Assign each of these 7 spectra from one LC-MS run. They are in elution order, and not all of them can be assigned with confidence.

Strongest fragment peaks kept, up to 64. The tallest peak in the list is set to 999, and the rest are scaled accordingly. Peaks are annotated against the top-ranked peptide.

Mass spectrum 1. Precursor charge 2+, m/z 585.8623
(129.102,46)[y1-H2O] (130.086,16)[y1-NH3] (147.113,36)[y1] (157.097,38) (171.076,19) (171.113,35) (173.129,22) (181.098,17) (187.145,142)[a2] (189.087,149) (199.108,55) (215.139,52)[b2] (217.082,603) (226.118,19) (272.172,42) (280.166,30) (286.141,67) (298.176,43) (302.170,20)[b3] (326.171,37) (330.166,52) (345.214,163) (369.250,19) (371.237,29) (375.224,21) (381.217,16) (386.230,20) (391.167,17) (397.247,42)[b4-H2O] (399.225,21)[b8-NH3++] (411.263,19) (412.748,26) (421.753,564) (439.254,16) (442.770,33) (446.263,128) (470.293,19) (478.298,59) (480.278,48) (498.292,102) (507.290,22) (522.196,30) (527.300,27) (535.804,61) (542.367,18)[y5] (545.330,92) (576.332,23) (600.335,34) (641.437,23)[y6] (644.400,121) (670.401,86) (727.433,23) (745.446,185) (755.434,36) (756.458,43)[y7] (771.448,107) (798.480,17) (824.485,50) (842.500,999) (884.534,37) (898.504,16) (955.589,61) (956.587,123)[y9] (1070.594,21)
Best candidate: TISIDVGKPIK
Reliability: 0.90
Could also be: nothing close
Probable second peptide in the scan: SEIPTVVTPTK [z=2] - b2 217.082, b3 330.166, y3 345.214, y4 446.263, y5 545.330, y6 644.400, y7 745.446, y8 842.500, y9 955.589

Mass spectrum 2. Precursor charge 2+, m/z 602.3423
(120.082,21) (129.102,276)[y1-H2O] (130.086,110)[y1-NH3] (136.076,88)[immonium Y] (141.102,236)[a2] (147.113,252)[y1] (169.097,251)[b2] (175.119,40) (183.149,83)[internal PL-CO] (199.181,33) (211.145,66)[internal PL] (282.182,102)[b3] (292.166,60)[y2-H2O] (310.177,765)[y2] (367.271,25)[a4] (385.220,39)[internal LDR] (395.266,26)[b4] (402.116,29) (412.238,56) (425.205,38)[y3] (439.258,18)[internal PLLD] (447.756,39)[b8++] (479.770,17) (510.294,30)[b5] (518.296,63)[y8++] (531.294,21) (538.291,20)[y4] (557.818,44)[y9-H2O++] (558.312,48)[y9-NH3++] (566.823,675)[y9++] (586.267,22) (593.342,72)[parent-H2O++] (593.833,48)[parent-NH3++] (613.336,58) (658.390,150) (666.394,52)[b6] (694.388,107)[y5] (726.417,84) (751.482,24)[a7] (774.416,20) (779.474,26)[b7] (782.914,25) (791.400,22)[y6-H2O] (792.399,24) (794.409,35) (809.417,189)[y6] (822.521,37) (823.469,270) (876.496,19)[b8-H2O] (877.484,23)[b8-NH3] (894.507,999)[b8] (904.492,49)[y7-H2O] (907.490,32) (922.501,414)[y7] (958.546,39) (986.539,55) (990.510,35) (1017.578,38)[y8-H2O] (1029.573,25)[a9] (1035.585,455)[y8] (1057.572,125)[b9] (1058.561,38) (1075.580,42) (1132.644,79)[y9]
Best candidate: APLLDRIDYK
Reliability: 0.99
Could also be: nothing close

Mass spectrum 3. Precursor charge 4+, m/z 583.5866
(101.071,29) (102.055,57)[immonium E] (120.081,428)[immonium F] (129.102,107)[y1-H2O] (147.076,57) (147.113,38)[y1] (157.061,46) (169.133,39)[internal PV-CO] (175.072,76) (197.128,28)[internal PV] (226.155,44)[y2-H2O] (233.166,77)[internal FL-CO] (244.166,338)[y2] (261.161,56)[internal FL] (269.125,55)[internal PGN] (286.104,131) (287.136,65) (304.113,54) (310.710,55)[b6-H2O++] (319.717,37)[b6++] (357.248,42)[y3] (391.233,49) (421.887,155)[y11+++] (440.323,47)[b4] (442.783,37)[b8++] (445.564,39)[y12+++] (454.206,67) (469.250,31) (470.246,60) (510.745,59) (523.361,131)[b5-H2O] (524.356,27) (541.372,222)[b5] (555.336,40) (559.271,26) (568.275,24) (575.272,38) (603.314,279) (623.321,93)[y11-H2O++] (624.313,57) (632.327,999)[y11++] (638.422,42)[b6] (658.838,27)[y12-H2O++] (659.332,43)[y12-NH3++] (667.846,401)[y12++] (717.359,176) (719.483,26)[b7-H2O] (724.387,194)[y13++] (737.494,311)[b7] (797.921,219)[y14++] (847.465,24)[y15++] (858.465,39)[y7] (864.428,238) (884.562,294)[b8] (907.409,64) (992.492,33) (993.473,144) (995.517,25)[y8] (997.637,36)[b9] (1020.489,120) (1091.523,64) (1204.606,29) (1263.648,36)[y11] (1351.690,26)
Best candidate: KVIVTPVFLAPGNHTERDIPK
Reliability: 0.99
Could also be: nothing close
Probable second peptide in the scan: SSEFNPDFPK [z=2] - b2 175.072, b3 304.113, y3 391.233, y5 603.314, y6 717.359, y7 864.428, y8 993.473

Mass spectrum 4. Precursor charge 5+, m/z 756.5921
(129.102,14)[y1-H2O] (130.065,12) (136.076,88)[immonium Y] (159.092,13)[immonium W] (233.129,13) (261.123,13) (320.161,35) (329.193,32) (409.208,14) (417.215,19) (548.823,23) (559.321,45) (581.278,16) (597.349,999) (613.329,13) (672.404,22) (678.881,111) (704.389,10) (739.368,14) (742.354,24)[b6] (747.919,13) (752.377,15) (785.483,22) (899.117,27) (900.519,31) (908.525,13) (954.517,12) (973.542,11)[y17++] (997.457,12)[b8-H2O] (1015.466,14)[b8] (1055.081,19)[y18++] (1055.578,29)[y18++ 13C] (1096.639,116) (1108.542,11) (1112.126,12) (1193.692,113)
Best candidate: RPMDIEWSIENGEIYMLQARPITTLTDKKDSK
Reliability: 0.60
Could also be: nothing close
Probable second peptide in the scan: GVYPPVDILPSLSR [z=2] - b3 320.161, b4 417.215, y5 559.321, y6 672.404, y7 785.483, y8 900.519, y10 1096.639, y11 1193.692

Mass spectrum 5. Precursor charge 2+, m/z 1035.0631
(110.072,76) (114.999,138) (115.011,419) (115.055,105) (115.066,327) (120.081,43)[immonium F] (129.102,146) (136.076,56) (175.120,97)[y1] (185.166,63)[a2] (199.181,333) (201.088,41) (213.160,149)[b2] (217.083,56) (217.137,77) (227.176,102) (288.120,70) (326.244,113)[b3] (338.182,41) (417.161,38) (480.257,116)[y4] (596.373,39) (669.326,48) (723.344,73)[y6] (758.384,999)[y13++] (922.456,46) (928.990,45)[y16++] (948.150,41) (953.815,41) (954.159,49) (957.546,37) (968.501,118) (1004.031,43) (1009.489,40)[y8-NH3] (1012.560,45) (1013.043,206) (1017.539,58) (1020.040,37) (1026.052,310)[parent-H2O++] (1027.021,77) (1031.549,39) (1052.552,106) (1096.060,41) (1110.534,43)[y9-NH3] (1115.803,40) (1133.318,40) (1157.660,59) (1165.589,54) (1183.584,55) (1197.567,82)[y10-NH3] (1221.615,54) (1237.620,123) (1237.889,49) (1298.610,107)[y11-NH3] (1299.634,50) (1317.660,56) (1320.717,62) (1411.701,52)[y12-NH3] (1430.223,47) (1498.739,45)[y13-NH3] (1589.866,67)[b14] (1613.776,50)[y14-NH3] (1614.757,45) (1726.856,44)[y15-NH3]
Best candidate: LVIIDSLTSTFRNEFTGR
Reliability: 0.90
Could also be: nothing close

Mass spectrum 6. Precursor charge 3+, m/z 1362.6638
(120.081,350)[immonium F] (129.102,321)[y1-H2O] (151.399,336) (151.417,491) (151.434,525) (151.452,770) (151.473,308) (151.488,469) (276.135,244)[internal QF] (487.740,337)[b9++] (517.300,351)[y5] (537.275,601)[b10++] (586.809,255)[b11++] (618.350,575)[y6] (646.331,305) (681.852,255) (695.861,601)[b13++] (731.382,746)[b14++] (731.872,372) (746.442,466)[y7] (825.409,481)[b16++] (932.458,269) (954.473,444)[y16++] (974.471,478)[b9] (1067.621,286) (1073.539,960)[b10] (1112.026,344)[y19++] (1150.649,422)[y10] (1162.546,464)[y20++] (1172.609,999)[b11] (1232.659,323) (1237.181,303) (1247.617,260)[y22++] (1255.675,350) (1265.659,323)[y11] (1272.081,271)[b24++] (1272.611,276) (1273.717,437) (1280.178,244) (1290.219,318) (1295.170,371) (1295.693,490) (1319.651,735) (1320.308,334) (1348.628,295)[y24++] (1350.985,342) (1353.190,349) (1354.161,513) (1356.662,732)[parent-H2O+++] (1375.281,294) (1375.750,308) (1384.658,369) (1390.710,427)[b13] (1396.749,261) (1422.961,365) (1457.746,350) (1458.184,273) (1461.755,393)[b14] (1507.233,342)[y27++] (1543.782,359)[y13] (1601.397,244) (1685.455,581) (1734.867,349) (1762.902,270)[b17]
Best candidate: VRGEGEQFAVVFAAMGITGEESNYFMDEFKKTGALEK
Reliability: 0.90
Could also be: nothing close

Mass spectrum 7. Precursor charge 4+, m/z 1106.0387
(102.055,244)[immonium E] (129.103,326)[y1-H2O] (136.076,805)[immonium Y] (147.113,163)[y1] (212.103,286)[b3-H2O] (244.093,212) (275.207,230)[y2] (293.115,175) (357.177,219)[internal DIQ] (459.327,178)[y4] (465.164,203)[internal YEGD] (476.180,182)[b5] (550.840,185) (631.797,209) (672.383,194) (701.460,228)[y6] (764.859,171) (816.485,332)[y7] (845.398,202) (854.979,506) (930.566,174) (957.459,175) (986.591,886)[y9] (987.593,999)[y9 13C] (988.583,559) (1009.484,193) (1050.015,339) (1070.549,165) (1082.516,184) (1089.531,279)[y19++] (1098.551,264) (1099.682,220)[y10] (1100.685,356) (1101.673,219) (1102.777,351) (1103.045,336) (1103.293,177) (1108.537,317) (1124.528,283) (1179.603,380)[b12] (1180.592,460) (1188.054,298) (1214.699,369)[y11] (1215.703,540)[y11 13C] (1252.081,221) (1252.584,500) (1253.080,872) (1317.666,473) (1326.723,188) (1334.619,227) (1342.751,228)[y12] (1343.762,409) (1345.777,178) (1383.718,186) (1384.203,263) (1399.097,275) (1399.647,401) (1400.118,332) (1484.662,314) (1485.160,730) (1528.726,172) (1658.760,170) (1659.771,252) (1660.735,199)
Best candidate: ASAMDPSHVALVSMEMPKDVFEEYEGDIQDIGIDLEALKK
Reliability: 0.90
Could also be: nothing close

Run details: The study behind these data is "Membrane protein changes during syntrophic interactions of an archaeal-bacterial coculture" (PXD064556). Species in the dataset: Nitratidesulfovibrio vulgaris str. Hildenborough and Methanococcus maripaludis S2. Sample conditions: treatment: monoculture; material: whole cells; medium: CCMA medium, anaerobic, 37 °C; time: stationary phase. Digest: trypsin. Spectra were acquired by HCD fragmentation; the instrument was Orbitrap Exploris 480.